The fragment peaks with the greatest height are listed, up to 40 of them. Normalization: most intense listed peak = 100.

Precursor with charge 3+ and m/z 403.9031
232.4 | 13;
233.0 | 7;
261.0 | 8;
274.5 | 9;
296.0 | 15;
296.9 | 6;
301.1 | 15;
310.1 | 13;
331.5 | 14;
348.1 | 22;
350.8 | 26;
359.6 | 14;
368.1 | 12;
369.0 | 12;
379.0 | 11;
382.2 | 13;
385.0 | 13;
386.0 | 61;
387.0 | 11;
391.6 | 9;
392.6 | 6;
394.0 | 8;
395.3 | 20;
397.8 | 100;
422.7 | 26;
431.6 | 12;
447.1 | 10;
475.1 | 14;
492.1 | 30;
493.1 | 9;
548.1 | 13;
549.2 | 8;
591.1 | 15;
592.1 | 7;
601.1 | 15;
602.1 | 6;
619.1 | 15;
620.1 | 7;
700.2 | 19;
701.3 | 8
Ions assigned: 397.8 (precursor-H2O^3); 492.1 (b4); 422.7 (b8-H2O^2); 348.1 (y4); 296.0 (b5^2); 591.1 (b5); 619.1 (y7); 331.5 (b6^2); 359.6 (y8^2); 475.1 (b9^2 or b4-NH3); 548.1 (y6); 310.1 (y7^2); 382.2 (b7^2); 431.6 (b8^2); 379.0 (b3); 447.1 (y5); 274.5 (y6^2); 493.1 (b4 13C); 261.0 (y3); 592.1 (b5 13C); 620.1 (y7 13C)
Top candidate: HQLIVATVSGGK
Estimated probability: 99%
Calculated mass: 1208.6877 Da; Mass error: -0.2 ppm; Matched intensity: 58%; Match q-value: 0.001; Observed mass: 1208.687 Da

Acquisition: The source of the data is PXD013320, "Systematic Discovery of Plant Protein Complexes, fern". Sample from Ceratopteris richardii. Recorded for this sample: run type: fraction series; material: frond extract; extract: native extract, size exclusion chromatography. Peptides were generated by digestion with trypsin. Source instrument: Orbitrap Fusion. Fragments were measured at unit resolution, so match them within 0.5 m/z.